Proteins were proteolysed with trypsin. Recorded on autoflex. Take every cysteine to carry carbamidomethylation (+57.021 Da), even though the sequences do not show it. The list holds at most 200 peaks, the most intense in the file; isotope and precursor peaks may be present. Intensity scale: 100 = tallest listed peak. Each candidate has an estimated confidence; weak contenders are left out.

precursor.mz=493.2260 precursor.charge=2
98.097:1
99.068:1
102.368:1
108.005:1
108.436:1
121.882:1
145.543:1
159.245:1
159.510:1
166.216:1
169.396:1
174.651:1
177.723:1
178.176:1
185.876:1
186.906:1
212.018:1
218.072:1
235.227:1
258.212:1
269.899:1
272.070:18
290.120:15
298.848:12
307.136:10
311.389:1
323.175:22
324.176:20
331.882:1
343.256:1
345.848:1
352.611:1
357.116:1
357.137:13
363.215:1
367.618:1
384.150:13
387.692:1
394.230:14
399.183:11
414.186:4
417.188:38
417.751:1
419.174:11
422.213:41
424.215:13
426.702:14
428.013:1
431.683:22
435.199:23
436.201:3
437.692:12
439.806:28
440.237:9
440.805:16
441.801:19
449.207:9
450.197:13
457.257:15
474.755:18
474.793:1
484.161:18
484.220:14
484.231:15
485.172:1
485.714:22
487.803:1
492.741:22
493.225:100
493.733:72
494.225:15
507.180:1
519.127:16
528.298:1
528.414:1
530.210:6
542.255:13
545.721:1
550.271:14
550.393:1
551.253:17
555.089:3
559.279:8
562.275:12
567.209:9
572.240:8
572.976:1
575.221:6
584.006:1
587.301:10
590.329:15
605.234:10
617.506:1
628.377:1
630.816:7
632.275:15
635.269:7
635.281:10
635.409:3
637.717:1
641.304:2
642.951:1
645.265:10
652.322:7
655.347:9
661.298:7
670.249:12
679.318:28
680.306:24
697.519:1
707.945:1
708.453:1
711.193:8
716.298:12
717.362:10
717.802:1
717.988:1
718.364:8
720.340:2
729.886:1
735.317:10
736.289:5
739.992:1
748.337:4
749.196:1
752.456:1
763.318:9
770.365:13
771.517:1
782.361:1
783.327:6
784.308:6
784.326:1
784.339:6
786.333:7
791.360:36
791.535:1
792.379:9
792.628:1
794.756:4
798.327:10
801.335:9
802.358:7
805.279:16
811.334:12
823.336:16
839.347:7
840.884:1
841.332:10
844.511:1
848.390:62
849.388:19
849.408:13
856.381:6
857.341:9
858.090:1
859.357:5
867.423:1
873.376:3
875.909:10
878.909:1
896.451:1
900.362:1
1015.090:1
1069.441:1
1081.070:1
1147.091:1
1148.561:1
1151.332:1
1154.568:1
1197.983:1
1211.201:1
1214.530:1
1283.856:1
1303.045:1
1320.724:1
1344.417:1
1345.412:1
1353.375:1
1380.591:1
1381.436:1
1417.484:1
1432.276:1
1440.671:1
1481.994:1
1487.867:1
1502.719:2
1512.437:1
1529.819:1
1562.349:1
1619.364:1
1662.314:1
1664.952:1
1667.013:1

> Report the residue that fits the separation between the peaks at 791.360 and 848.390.
Between the peaks lies a gap of 57.030, matching glycine (G), for which the residue mass is 57.021.

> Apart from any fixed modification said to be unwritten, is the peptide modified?
No, none to report.

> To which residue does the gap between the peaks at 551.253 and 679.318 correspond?
The gap is 128.065, which matches glutamine (Q), residue mass 128.059.

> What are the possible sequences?
HGGVAEQCK
Certainty: 0.99
Could also be: none found

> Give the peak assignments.
y3+ = 435.199, y5+ = 635.281, y7+ = 791.360, y8+ = 848.390, b5+ = 422.213, b6+ = 551.253, b7+ = 679.318, b8+ = 839.347, y2-NH3+ = 290.120, y3-H2O+ = 417.188, b7-H2O+ = 661.298, p-H2O++ = 484.220, p++ = 493.225, y3+ isotope = 436.201, y8+ isotope = 849.388

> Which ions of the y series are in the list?
y3, y5, y7 and y8.

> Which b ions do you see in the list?
b5, b6, b7 and b8.

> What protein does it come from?
Dedicator of cytokinesis protein 10 (DOCK10, Q96BY6), residues 1990 to 1998.